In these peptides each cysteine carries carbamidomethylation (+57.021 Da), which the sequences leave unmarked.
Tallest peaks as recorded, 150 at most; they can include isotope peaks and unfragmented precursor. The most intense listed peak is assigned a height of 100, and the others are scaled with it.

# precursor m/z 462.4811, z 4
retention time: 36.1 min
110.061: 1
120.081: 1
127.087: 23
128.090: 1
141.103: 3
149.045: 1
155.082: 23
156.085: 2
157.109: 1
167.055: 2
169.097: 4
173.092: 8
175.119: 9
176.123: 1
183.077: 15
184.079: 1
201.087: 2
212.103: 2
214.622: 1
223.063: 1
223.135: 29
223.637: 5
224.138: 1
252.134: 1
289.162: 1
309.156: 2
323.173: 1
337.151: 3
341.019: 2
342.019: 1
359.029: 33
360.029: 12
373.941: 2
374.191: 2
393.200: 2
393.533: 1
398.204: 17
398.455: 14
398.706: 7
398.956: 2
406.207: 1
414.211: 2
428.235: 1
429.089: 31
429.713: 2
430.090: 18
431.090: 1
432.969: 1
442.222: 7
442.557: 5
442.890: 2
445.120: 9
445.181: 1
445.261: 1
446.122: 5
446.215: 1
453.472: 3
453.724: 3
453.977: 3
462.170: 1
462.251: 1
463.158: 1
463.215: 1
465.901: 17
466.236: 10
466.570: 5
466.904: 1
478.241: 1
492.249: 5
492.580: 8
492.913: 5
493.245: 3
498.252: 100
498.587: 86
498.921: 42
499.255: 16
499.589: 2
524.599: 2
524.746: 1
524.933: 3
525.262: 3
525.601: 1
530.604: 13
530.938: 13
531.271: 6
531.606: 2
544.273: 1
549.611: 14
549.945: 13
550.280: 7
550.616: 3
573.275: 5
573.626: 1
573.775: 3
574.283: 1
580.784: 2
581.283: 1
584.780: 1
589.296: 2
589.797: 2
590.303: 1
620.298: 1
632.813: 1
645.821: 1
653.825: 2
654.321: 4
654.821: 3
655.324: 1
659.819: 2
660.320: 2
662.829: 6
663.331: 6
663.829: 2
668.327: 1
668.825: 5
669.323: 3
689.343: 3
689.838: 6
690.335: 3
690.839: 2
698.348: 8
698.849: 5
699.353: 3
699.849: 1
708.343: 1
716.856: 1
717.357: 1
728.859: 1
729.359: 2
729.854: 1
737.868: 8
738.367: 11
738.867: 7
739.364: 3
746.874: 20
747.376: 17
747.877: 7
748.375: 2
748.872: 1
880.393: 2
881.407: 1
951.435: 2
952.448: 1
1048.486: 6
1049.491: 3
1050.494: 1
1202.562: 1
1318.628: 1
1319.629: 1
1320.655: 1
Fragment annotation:
y12+++: 498.25
y12+++ M+1: 498.59
y12+++ M+2: 498.92
y3++: 223.14
internal GP: 155.08
internal GP-CO: 127.09
y12++: 746.87
y13++++: 398.20
y11+++: 465.90
y12++ M+1: 747.38
y12+++ M+3: 499.26
b2-H2O: 183.08
y14+++: 549.61
y13++++ M+1: 398.46
y13+++ M+1: 530.94
y13+++: 530.60
y14+++ M+1: 549.95
y12-NH3++: 738.37
y11+++ M+1: 466.24
y1: 175.12
y11++: 698.35
y12-H2O++: 737.87
a2: 173.09
y14+++ M+2: 550.28
y13++++ M+2: 398.71
y12++ M+2: 747.88
y12-NH3++ M+1: 738.87
y10+++: 442.22
internal YRPN: 531.27
y10++: 662.83
y11-NH3++: 689.84
y10++ M+1: 663.33
y10+++ M+1: 442.56
y11++ M+1: 698.85
y3++ M+1: 223.64
y11+++ M+2: 466.57
y10-NH3++: 654.32
internal PA: 169.10
y11-H2O++: 689.34
b4-H2O: 337.15
internal PA-CO: 141.10
y10-NH3++ M+1: 654.82
y14+++ M+3: 550.62
y11-NH3++ M+1: 690.34
y11++ M+2: 699.35
y12-NH3++ M+2: 739.36
b2: 201.09
y10-H2O++: 653.83
y9++: 589.30
y12++ M+3: 748.38
internal PN: 212.10
y9-NH3++: 580.78
y7++: 429.71
internal GP M+1: 156.09
y9++ M+1: 589.80
y10++ M+2: 663.83
y13++++ M+3: 398.96
y10+++ M+2: 442.89
y11-NH3++ M+2: 690.84
y9+++: 393.20
y11+++ M+3: 466.90
internal GP-CO M+1: 128.09
y9+++ M+1: 393.53
y3: 445.26
b2-H2O M+1: 184.08
y10-NH3++ M+2: 655.32
y9-NH3++ M+1: 581.28
y3-NH3++: 214.62
internal GPP: 252.13
internal AGPP: 323.17
y3++ M+2: 224.14
y11++ M+3: 699.85
y3-NH3: 428.24
y9++ M+2: 590.30
F immonium: 120.08
y1 M+1: 176.12
y1-H2O: 157.11
Ranked matches:
#1 EAGPPAFYRPNSDNRR: very strong
Modified residues: none
Formula: C79H119N27O25
Monoisotopic mass: 1845.8870 Da
Intensity explained: 74%
Bonds covered: 9 of 15
Taxon: Homo sapiens
Order not shown by the fragments: E1-A2, Y8-R9, P10-D13, N14-R15

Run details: Species sampled: Homo sapiens. The proteins had been digested by trypsin. Ion dissociation was performed by HCD.